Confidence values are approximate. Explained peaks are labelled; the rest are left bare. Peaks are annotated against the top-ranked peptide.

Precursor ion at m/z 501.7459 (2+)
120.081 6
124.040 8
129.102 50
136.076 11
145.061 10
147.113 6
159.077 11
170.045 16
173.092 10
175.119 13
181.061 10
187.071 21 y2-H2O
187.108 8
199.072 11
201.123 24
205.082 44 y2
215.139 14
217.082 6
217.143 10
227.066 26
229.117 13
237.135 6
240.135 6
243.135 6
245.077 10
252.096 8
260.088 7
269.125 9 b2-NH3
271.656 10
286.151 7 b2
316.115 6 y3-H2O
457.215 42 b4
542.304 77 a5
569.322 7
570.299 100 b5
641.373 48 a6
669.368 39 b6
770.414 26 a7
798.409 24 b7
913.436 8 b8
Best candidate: ERGNIVEDA
Assignment confidence: firm, 99%
Theoretical neutral mass: 1001.4778 Da; Precursor mass error: -0.5 ppm; Matched intensity: 58%; Bond coverage: 6 of 8

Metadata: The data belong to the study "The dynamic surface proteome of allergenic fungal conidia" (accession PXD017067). The sample: organism: Alternaria alternata; material: resting conidia. Cleavage enzyme: trypsin. Instrument for these spectra: Q Exactive.